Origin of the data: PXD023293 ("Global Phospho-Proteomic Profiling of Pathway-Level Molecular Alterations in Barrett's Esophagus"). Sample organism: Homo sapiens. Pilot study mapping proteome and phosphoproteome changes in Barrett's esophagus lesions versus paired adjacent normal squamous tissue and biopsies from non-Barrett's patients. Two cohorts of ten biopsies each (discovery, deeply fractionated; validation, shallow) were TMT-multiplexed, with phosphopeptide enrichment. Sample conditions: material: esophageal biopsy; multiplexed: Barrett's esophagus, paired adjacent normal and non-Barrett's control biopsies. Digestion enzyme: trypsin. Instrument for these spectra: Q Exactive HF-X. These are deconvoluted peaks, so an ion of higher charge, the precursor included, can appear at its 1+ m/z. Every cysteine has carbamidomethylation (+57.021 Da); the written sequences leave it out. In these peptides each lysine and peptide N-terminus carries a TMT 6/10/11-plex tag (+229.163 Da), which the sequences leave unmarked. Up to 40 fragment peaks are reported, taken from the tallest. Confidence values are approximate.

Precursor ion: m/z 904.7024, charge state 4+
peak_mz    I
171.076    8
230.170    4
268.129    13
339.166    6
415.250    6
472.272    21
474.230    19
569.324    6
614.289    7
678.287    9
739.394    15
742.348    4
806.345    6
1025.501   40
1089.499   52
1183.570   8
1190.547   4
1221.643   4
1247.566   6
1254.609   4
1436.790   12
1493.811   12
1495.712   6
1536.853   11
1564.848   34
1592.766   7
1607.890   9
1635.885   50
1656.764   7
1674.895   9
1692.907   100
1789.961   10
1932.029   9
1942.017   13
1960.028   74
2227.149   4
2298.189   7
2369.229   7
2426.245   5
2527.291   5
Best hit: GGAGPP[+15.9949]GPEGGKGAAGPP[+15.9949]GPP[+15.9949]GAAGTP[+15.9949]GLQGM[+15.9949]P[+15.9949]GER (confidence 0.65)
Ion assignments:
ion	m/z
int(P[+15.9949]G)	171.08
tag ion	230.17
int(GPP[+15.9949])	268.13
int(AGPP[+15.9949])	339.17
b3+	415.25
b4+	472.27
y4+	474.23
b5+	569.32
y6-CH4SO+	614.29
y6+	678.29
b7+	739.39
y7-CH4SO+	742.35
y7+	806.35
y10-CH4SO+	1025.50
y10+	1089.50
y12-CH4SO+	1183.57
y11+	1190.55
y12+	1247.57
y13-CH4SO+	1254.61
b12+	1436.79
b13+	1493.81
y16-CH4SO+	1495.71
a14+	1536.85
b14+	1564.85
y33-NH3++	1592.77
a15+	1607.89
b15+	1635.89
y17+	1656.76
b16-H2O+	1674.90
b16+	1692.91
b17+	1789.96
a19+	1932.03
b19-H2O+	1942.02
b19+	1960.03
b22+	2227.15
b23+	2298.19
b24+	2369.23
b25+	2426.25
b26+	2527.29